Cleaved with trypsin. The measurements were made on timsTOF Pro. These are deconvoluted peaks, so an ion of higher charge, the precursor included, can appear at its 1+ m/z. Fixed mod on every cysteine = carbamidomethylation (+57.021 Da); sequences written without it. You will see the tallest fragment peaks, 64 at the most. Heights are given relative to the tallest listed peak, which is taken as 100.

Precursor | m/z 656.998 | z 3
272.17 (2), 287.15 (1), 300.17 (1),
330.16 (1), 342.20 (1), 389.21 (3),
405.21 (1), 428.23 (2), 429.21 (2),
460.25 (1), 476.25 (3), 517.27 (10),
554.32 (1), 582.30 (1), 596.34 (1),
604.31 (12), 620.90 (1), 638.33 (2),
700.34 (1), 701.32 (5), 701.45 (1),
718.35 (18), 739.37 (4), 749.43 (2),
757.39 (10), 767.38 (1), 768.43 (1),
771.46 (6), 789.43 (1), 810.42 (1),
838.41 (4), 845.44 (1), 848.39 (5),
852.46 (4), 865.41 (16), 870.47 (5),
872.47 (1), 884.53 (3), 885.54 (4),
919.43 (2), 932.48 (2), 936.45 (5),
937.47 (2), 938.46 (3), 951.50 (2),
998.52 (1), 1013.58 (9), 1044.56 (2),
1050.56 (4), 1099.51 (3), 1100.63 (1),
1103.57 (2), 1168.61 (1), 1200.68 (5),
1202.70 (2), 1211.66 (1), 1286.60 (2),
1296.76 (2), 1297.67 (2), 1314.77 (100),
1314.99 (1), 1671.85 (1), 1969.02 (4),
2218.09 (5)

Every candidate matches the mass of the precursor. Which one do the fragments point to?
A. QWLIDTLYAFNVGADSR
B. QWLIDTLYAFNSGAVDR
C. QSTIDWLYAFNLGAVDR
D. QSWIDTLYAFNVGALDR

Candidate B. The counts of b and y ions that match are 8 for A, 11 for B, 3 for C and 0 for D.

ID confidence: very high
Peak annotations:
718.35,y7
865.41,y8
604.31,y6
517.27,y5
757.39,b6
848.39,y8-17
936.45,y9
870.47,b7
701.32,y7-17
739.37,b6-18
852.46,b7-18
389.21,y3
1099.51,y10
919.43,y9-17
638.33,b5-18
428.23,b3
700.34,y7-18
287.15,a2
330.16,int IDT
460.25,y4
342.20,int LID